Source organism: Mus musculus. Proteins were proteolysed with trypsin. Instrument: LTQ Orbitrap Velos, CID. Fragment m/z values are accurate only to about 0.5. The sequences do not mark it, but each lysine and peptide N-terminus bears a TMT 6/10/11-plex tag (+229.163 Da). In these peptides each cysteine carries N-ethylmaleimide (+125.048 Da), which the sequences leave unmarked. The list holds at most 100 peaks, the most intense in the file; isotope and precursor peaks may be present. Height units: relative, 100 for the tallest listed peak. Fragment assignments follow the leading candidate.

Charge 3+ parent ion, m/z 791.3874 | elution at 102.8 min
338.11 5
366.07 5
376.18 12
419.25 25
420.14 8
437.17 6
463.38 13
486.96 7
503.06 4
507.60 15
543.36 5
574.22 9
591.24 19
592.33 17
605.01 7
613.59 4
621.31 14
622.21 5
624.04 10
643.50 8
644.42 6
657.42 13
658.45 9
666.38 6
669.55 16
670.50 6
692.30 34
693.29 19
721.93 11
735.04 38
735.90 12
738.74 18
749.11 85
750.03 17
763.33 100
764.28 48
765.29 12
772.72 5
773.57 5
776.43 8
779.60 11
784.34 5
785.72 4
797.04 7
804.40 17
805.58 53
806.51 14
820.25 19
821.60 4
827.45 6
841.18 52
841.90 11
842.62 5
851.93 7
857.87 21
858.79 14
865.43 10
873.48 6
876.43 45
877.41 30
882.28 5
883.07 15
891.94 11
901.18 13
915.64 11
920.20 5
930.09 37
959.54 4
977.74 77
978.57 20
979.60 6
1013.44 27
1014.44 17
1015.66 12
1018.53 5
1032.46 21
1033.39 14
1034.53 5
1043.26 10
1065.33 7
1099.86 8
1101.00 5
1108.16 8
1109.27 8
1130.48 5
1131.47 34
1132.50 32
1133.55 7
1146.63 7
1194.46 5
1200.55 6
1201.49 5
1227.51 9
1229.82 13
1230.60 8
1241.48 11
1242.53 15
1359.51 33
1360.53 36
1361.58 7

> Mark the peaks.
| m/z | ion |
|---|---|
| 419.25 | y3 +MLR |
| 591.24 | y5 +GD |
| 692.30 | y6 +T |
| 763.33 | y7 +A |
| 876.43 | y8 +L |
| 1013.44 | y9 +H |
| 1241.48 | y10 +C |
| 621.31 | y10++ |
| 915.64 | y14++ |
| 543.36 | b3 +LAE |
| 657.42 | b4 +N |
| 804.40 | b5 +F |
| 1032.46 | b6 +C |
| 1131.47 | b7 +V |
| 1359.51 | b8 +C |
| 749.11 | b9++ +H |
| 805.58 | b10++ +L |
| 841.18 | b11++ +A |
| 977.74 | b14++ +TGD |
| 1043.26 | b15++ +M |
| 574.22 | y5-NH3 |
| 776.43 | a5 or y12-NH3++ |
| 420.14 | y3 isotope |
| 693.29 | y6 isotope |
| 764.28 | y7 isotope |
| 877.41 | y8 isotope |
| 1033.39 | b6 isotope |

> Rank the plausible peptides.
- LAENFCVCHLATGDMLR, 99%

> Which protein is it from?
Adenylate kinase 2, mitochondrial (Ak2, Q9WTP6), residues 35 to 51.

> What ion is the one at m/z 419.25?
That peak, m/z 419.25, is y3: the last 3 residues (MLR), charge 1+.